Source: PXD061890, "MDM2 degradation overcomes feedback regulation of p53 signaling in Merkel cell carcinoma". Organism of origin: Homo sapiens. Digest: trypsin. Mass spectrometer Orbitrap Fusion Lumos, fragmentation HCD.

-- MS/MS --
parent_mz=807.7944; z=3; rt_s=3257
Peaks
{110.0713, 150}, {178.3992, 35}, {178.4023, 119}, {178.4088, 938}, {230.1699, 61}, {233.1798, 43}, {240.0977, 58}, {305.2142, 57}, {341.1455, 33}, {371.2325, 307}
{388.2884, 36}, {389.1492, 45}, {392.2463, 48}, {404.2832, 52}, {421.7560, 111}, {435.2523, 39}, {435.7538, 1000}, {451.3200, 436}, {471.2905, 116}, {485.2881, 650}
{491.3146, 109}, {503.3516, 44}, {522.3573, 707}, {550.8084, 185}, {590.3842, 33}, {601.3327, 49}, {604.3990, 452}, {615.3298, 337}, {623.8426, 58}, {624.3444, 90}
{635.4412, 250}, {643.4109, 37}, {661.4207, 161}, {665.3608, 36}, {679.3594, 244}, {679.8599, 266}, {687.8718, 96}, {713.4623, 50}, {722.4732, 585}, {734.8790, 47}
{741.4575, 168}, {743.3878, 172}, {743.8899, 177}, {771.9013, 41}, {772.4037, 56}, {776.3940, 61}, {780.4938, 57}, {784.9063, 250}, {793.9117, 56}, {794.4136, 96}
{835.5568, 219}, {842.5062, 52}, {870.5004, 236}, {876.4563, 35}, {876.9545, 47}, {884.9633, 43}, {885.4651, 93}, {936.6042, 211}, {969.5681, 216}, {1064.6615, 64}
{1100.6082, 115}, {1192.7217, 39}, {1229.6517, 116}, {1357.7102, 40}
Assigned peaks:
mz,ion
451.3200,y_1+
522.3573,y_2+
635.4412,y_3+
722.4732,y_4+
835.5568,y_5+
936.6042,y_6+
1064.6615,y_7+
1192.7217,y_8+
392.2463,b_1+
491.3146,b_2+
604.3990,b_3+
741.4575,b_4+
371.2325,b_4++
870.5004,b_5+
435.7538,b_5++
969.5681,b_6+
485.2881,b_6++
1100.6082,b_7+
550.8084,b_7++
1229.6517,b_8+
615.3298,b_8++
1357.7102,b_9+
679.3594,b_9++
743.3878,b_10++
793.9117,b_11++
734.8790,b_10-NH3++
784.9063,b_11-H2O++
884.9633,b_13-H2O++
885.4651,b_13-NH3++
713.4623,a_4+
842.5062,a_5+
389.1492,int(MEQ)
110.0713,H immonium
305.2142,whole tag
679.8599,b_9++ iso1
743.8899,b_10++ iso1
794.4136,b_11++ iso1
Leading candidate: [TMTpro]-SVLHEVMEQQTLSIAK[TMTpro]
Confidence in the match: secure, 99%
Alternatives: -
Share of listed intensity explained: 77%; Cleavages seen: 15 of 15; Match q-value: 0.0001; Taxon: Homo sapiens; Observed mass: 2420.361 Da